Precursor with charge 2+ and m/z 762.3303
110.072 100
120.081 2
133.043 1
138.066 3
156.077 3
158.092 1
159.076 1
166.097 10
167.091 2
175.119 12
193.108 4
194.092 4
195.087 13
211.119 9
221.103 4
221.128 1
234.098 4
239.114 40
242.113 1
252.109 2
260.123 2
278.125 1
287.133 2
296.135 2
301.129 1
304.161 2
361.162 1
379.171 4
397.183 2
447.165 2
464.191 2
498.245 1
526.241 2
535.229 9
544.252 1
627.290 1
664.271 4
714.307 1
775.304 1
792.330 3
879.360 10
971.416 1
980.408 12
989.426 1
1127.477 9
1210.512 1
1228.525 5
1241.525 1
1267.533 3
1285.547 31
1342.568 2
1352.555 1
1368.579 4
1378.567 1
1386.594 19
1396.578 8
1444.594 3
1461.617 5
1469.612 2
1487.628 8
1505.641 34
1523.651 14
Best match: HTGTFTSQEAC[Carbamidomethyl]ER [near certain]
Modified residues: carbamidomethylation on C11
Chemical formula: C61H94N20O24S
Intensity explained: 74%
Backbone bonds with an ion: 12 of 12
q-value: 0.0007
Source protein: Hemolin (LOC118275461, A0A9R0EXC1)
Organism: Spodoptera frugiperda
Peak identities:
- y1, 175.119
- y2, 304.161
- y3, 464.191
- y4, 535.229
- y5, 664.271
- y6, 792.330
- y7, 879.360
- y8, 980.408
- y9, 1127.477
- y10, 1228.525
- y11, 1285.547
- y12, 1386.594
- b2, 239.114
- b3, 296.135
- b4, 397.183
- b5, 544.252
- b9, 989.426
- y1-NH3, 158.092
- y2-NH3, 287.133
- y3-NH3, 447.165
- y6-NH3, 775.304
- y10-H2O, 1210.512
- y11-H2O, 1267.533
- y12-H2O, 1368.579
- b2-H2O, 221.103
- b3-H2O, 278.125
- b4-H2O, 379.171
- b5-H2O, 526.241
- b6-H2O, 627.290
- b9-H2O, 971.416
- a2, 211.119
- p, 1523.651
- internal-TG, 159.076
- internal-TGT-H2O, 242.113
- internal-TGT, 260.123
- imm. H, 110.072
- imm. F, 120.081
- imm. C(cam), 133.043

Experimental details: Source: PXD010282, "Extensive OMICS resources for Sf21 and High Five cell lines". Species in the dataset: Spodoptera frugiperda and Trichoplusia ni. Proteolysis was carried out with trypsin. The software merged each recognised isotope cluster into one peak at charge 1.